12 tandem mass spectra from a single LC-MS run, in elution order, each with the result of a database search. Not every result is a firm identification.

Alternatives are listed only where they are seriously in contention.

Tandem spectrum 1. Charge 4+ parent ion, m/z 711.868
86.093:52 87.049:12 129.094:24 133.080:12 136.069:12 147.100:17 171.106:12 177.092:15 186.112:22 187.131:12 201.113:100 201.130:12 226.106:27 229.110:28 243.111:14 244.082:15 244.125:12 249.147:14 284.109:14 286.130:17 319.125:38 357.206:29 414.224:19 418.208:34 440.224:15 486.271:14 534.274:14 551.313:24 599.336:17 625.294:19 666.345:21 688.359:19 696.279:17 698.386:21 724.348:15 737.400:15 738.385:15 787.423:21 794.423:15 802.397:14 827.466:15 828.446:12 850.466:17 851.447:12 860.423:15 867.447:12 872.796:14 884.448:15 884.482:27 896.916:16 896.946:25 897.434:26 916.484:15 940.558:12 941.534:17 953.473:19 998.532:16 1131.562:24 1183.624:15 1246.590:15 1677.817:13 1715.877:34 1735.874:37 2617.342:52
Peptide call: [Carbamidomethyl]-DILDKIELIGNENHGLYLADQYIK
Reliability: 30%
Peak labels: {"551.313": "y4", "666.345": "y5", "850.466": "y7", "1183.624": "y10", "1677.817": "y14", "884.482": "b7", "916.484": "b16++", "867.447": "b7-NH3"}

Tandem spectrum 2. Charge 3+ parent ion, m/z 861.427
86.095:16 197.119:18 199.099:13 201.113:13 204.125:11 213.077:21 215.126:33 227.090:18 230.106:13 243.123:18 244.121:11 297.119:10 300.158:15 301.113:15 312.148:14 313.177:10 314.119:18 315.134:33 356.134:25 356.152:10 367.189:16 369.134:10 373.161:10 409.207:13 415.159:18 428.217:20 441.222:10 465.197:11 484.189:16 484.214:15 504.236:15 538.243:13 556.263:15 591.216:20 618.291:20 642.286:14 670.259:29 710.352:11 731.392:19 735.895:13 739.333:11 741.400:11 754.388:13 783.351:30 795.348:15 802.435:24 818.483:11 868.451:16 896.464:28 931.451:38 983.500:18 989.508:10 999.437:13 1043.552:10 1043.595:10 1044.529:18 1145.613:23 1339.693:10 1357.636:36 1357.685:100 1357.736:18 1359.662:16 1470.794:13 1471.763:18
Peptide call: ELSPEEQWLLPDTIEAINH[Carbamidomethyl]YK
Reliability: 70%
Peak labels: {"618.291": "y4", "731.392": "y5", "802.435": "y6", "931.451": "y7", "1044.529": "y8", "1145.613": "y9", "1357.685": "y11", "1470.794": "y12", "735.895": "y12++", "556.263": "b5", "999.437": "b8", "244.121": "y3-NH3++", "1339.693": "y11-H2O", "409.207": "b4-H2O", "538.243": "b5-H2O", "795.348": "b7-H2O", "428.217": "int(EAIN)", "86.095": "L/I immonium"}

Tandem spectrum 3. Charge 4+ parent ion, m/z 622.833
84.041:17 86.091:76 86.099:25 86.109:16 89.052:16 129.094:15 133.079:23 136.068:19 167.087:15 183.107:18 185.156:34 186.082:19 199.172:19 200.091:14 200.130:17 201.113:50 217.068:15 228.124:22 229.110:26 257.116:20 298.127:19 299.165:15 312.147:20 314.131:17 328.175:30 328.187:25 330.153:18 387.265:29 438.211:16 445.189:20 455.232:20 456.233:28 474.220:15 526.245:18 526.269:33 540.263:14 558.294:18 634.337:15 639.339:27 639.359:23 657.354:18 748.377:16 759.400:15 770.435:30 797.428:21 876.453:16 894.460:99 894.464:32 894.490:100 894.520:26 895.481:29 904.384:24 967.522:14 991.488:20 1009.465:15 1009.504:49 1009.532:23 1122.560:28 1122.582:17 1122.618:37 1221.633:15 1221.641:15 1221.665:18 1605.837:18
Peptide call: IVDLSEIIANAQVIDPSALAH[Carbamidomethyl]NK
Reliability: 70%
Peak labels: {"455.232": "y3", "228.124": "y3++", "526.269": "y4", "639.359": "y5", "797.428": "y7", "894.490": "y8", "1009.504": "y9", "1122.582": "y10", "1221.665": "y11", "1605.837": "y15", "759.400": "y21+++", "328.187": "b3", "657.354": "b6", "770.435": "b7", "438.211": "y3-NH3", "876.453": "y8-H2O", "991.488": "y9-H2O", "639.339": "b6-H2O", "1122.618": "b11-NH3", "86.099": "L/I immonium"}

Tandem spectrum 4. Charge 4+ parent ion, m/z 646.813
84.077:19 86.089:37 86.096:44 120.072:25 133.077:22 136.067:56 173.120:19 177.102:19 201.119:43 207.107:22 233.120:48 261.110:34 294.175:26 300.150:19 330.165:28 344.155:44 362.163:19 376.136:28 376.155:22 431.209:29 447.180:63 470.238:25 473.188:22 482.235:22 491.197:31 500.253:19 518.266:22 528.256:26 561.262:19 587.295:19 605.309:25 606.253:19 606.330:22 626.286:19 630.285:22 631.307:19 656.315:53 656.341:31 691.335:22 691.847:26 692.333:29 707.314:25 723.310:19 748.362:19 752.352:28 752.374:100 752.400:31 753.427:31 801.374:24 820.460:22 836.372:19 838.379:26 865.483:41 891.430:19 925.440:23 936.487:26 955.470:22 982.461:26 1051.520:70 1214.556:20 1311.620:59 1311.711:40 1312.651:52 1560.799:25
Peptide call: FSIPYTEYSIAPYDAIFSSHFK isolated at M+1
Reliability: 45%
Also possible: FSIPYTEYSIAPYDALFSSHFK isolated at M+1 (45%)
Peak labels, taking the likeliest candidate: {"518.266": "y4", "605.309": "y5", "752.374": "y6", "936.487": "y8", "1051.520": "y9", "1311.620": "y11", "656.315": "y11++", "691.847": "y12++", "500.253": "y4-H2O", "587.295": "y5-H2O", "691.335": "b6-H2O", "86.096": "L/I immonium", "692.333": "b6-H2O isotope"}

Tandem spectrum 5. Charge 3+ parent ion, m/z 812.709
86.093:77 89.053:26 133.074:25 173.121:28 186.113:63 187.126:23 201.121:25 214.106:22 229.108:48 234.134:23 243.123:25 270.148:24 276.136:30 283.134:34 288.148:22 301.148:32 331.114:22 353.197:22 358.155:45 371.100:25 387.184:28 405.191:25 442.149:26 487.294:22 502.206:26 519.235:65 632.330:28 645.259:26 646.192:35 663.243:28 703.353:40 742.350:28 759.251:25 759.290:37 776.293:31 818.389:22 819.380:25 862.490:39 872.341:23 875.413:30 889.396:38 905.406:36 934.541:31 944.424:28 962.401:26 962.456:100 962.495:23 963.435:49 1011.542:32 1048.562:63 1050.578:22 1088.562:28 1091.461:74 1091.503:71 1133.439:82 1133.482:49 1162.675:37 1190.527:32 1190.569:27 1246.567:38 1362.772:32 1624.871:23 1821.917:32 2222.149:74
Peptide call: MDGDVAILEDIVEESDALNEEK isolated at M+2
Reliability: 90%
Peak labels: {"405.191": "y3", "519.235": "y4", "632.330": "y5", "703.353": "y6", "818.389": "y7", "905.406": "y8", "944.424": "b9", "387.184": "y3-H2O", "502.206": "y4-NH3", "86.093": "L/I immonium"}

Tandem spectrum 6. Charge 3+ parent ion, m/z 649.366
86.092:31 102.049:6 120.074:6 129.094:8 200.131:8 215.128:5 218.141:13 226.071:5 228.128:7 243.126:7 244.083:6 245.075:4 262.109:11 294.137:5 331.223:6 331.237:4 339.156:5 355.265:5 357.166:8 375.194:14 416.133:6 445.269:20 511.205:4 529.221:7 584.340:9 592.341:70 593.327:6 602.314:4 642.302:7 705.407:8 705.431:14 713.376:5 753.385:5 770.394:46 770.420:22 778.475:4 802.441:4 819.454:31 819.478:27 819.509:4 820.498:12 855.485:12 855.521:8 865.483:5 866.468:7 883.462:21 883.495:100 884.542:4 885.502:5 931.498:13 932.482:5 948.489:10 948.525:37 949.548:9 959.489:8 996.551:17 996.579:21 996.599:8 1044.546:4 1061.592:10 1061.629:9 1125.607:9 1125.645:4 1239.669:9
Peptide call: KIINDEGLLENIFNLAK isolated at M+2
Reliability: 99%
Peak labels: {"331.237": "y3", "445.269": "y4", "592.341": "y5", "705.431": "y6", "819.478": "y7", "948.525": "y8", "1061.592": "y9", "355.265": "b3", "584.340": "b5", "713.376": "b6", "770.394": "b7", "883.495": "b8", "996.579": "b9", "1125.607": "b10", "1239.669": "b11", "802.441": "y7-NH3", "931.498": "y8-NH3", "753.385": "b7-NH3", "865.483": "b8-H2O", "866.468": "b8-NH3", "245.075": "int(DE)"}

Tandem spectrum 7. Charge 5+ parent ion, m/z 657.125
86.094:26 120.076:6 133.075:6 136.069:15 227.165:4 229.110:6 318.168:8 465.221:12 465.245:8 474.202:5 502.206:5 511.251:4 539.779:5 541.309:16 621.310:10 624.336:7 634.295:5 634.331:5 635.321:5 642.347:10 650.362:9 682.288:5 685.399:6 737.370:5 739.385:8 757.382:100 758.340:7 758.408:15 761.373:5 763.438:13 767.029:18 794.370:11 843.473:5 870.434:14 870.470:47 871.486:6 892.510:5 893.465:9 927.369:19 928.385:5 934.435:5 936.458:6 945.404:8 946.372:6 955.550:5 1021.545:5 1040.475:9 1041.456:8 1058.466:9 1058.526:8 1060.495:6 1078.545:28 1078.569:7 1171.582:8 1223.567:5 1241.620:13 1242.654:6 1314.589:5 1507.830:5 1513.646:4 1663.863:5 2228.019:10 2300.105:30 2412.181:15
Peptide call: VRLGDTDLIAEVEHDYTIYGEELK[Carbamidomethyl]FGGGK
Reliability: 40%
Peak labels: {"465.245": "y5", "650.362": "y6", "763.438": "y7", "1021.545": "y9", "1078.545": "y10", "539.779": "y10++", "1241.620": "y11", "621.310": "y11++", "2228.019": "y19", "767.029": "y20+++", "2412.181": "y21", "541.309": "b5", "642.347": "b6", "757.382": "b7", "870.470": "b8", "624.336": "b6-H2O", "739.385": "b7-H2O", "86.094": "L/I immonium"}

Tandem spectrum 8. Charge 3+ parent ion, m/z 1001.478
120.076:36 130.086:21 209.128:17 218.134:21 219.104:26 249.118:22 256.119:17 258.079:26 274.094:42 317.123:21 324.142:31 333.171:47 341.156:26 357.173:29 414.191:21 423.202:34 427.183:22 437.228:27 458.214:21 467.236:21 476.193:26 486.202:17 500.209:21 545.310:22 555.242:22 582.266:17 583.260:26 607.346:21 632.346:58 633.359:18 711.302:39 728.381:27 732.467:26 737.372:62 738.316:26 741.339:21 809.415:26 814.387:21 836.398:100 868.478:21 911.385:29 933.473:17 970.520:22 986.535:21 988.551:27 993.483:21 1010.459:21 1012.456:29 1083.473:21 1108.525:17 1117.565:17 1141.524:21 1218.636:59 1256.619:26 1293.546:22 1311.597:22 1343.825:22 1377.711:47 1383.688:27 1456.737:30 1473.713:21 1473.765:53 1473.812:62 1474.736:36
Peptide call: GGN[Deamidated]AIWHVPC[Carbamidomethyl]FAAFPSATENELSVLDAK
Reliability: 55%
Peak labels: {"333.171": "y3", "1117.565": "y10", "1218.636": "y11", "1473.765": "y14", "737.372": "y14++", "414.191": "b5", "836.398": "b8", "933.473": "b9", "467.236": "b9++", "1311.597": "b12", "130.086": "y1-NH3", "970.520": "y9-H2O", "1456.737": "y14-NH3", "728.381": "y14-H2O++", "582.266": "b6-H2O", "583.260": "b6-NH3", "437.228": "int(IWH)", "476.193": "int(PC[Carbamidomethyl]FA)"}

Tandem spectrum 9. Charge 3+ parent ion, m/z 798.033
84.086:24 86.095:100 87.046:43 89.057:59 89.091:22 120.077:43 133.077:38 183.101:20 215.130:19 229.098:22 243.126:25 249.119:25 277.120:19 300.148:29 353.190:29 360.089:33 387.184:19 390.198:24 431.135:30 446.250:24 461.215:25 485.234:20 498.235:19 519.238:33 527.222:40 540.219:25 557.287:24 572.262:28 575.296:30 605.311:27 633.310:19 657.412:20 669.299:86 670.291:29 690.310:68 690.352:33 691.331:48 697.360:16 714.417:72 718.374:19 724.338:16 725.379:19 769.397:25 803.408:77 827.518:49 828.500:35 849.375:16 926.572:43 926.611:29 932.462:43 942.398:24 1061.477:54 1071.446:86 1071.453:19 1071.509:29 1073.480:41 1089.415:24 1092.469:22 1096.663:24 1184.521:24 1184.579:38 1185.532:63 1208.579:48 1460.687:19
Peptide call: DMTIAHLC[Carbamidomethyl]EIFEEIN[Deamidated]EDALK
Reliability: 90%
Peak labels: {"446.250": "y4", "575.296": "y5", "803.408": "y7", "932.462": "y8", "1061.477": "y9", "1208.579": "y10", "461.215": "b4", "669.299": "b6", "942.398": "b8", "1071.453": "b9", "1184.521": "b10", "557.287": "y5-H2O", "527.222": "b9-H2O++", "390.198": "int(EIF)", "540.219": "int(HLC[Carbamidomethyl]E)", "86.095": "L/I immonium"}

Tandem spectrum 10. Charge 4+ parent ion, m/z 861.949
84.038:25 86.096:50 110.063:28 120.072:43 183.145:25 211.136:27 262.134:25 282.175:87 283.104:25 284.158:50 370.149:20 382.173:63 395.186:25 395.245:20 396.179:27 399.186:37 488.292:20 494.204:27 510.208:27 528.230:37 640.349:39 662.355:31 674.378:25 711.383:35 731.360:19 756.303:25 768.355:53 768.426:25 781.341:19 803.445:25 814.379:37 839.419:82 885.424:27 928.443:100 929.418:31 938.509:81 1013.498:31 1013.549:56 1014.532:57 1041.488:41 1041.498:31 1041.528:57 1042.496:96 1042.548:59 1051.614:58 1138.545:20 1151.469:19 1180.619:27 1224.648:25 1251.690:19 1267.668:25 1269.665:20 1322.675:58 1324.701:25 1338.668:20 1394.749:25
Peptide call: AN[Ammonia-loss]GRAPYTNLPIAVLVNGGSASASEIVAGALQDHK
Reliability: 30%
Also possible: ANGRAPYTN[Ammonia-loss]LPIAVLVNGGSASASEIVAGALQDHK (5%)
Peak labels, taking the likeliest candidate: {"640.349": "y5", "711.383": "y6", "938.509": "y9", "1180.619": "y11", "1267.668": "y12", "814.379": "b8", "928.443": "b9", "1041.498": "b10", "1138.545": "b11", "1322.675": "b13", "382.173": "y3-NH3", "399.186": "b8-NH3++", "86.096": "L/I immonium"}

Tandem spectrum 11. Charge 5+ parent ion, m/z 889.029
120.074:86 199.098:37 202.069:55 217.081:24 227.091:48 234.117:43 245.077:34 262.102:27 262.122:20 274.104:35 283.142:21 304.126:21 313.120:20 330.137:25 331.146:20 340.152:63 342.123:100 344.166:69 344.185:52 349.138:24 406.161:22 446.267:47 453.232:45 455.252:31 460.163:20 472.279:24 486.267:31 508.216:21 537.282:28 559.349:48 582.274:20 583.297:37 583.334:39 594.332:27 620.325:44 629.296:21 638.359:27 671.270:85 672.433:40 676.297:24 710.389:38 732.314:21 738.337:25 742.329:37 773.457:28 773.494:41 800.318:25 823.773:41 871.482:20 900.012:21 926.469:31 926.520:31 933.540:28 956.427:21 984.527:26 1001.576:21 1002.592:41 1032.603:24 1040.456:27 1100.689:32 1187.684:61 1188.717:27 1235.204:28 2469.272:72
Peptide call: FSQNSQGFSGFNFSNFAHEDLDM[Oxidation]TTTLNVSVLDTLLGNKK isolated at M+1
Reliability: 35%
Also possible: FSQN[Deamidated]SQGFSGFNFSNFAHEDLDM[Oxidation]TTTLNVSVLDTLLGNKK (5%); FSQNSQGFSGFN[Deamidated]FSNFAHEDLDM[Oxidation]TTTLNVSVLDTLLGNKK (5%); FSQNSQGFSGFNFSN[Deamidated]FAHEDLDM[Oxidation]TTTLNVSVLDTLLGNKK (5%)
Peak labels, taking the likeliest candidate: {"446.267": "y4", "559.349": "y5", "672.433": "y6", "773.494": "y7", "1001.576": "y9", "1187.684": "y11", "871.482": "y8-NH3", "900.012": "y17-H2O++"}

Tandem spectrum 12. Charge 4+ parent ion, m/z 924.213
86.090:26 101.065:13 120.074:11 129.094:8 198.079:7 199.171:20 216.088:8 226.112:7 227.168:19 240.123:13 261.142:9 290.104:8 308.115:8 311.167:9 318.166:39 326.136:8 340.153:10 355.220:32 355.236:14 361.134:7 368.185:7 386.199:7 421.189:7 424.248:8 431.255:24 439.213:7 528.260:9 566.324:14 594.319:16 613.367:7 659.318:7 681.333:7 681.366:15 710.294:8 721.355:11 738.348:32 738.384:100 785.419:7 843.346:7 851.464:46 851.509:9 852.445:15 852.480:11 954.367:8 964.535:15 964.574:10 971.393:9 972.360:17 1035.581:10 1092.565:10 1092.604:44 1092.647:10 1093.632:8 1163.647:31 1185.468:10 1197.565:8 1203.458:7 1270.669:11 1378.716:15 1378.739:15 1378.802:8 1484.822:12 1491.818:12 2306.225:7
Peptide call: LIQPNN[Deamidated]GGSGGSNESSGFGLGSAILGSAAGAILGSYIGNK
Reliability: 40%
Also possible: LIQPNNGGSGGSNESSGFGLGSAILGSAAGAILGSYIGNK isolated at M+1 (20%); LIQPNNGGSGGSN[Deamidated]ESSGFGLGSAILGSAAGAILGSYIGNK (10%)
Peak labels, taking the likeliest candidate: {"431.255": "y4", "594.319": "y5", "851.464": "y8", "964.535": "y9", "1035.581": "y10", "1092.604": "y11", "1163.647": "y12", "1378.739": "y15", "1491.818": "y16", "355.236": "b3", "566.324": "b5", "681.366": "b6", "738.384": "b7", "1197.565": "b13", "721.355": "b7-NH3", "361.134": "int(ESSG)"}

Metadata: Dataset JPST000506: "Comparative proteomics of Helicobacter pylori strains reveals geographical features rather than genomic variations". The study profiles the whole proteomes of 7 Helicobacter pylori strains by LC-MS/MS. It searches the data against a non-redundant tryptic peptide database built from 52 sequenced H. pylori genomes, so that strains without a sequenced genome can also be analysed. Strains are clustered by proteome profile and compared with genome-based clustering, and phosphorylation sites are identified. Conditions of this sample: organism: Helicobacter pylori. Protein cleavage by trypsin.